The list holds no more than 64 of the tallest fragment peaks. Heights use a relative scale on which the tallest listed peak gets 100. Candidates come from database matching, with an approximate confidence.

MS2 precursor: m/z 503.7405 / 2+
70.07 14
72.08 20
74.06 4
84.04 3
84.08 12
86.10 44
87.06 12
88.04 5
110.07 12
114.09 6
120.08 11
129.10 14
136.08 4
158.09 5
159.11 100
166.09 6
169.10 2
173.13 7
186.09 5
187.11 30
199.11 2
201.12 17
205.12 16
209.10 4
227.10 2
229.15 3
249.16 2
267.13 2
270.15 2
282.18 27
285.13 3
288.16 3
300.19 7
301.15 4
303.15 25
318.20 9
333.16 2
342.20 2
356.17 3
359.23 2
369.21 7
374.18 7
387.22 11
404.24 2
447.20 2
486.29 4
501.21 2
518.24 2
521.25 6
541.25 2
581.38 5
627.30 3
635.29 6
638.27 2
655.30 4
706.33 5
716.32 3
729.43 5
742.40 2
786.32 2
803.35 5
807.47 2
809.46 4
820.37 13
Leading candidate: SVNANFAHF
Estimated probability: 99%
Elemental formula: C46H63N13O13 | Theoretical neutral mass: 1005.4668 Da | Residues whose order the peaks leave open: S1-V2
Marked peaks:
* 159.11 = a2+
* 187.11 = b2+
* 303.15 = y2+
* 72.08 = imm V
* 820.37 = y7+
* 87.06 = imm N
* 110.07 = imm H
* 120.08 = imm F
* 374.18 = y3+
* 635.29 = y5+
* 166.09 = y1+
* 521.25 = y4+
* 803.35 = y7-NH3+
* 706.33 = y6+
* 186.09 = NA internal
* 158.09 = NA-CO internal
* 209.10 = AH internal
* 301.15 = b3+
* 285.13 = y2-H2O+
* 356.17 = y3-H2O+
* 169.10 = b2-H2O+
* 447.20 = NANF internal
* 333.16 = ANF internal

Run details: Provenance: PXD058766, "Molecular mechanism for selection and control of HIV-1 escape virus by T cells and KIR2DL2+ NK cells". Species listed for the study: Homo sapiens and Human immunodeficiency virus 1. Experimental condition: strain: CD4.221-C*12:02; material: B lymphoblastoid cells; treatment: HIV-1 NL4-3 PolV472A infection; genotype: virus Pol V472A mutant; time: 3 days post infection; extract: HLA class I peptides (W6/32 immunoprecipitation); fraction: even fraction pool. Protease: none. Data acquired on Q Exactive HF.